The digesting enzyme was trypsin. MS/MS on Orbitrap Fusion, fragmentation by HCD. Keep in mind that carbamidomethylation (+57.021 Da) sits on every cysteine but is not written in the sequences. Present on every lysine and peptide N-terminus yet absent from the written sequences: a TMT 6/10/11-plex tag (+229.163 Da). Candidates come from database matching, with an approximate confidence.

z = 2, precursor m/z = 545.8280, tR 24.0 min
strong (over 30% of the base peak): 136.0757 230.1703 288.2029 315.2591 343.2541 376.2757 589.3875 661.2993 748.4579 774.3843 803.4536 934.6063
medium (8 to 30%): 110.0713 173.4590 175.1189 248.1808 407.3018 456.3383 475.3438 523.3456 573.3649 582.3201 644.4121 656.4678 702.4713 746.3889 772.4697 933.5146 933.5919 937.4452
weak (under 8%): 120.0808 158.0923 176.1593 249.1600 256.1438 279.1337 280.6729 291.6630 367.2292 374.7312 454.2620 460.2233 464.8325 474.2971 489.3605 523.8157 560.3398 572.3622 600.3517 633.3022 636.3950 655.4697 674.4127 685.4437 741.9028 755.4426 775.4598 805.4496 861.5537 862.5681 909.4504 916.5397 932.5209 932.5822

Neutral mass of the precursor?
Multiplying (m/z − 1.00728) by 2 gives a neutral mass of 1089.641 Da.

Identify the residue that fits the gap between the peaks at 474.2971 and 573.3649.
Peak-to-peak difference 99.0678; matches valine (V), residue mass 99.0684.

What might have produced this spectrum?
LMVTEIR
How sure: 0.95

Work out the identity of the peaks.
y1: 175.1189
y2: 288.2029
b1: 343.2541
b2: 474.2971
b3: 573.3649
b4: 674.4127
b5: 803.4536
b6: 916.5397
y1-NH3: 158.0923
a1: 315.2591
a5: 775.4598
intact tag: 230.1703

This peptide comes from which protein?
WD repeat and FYVE domain-containing protein 3 (WDFY3, Q8IZQ1), residues 87 to 93.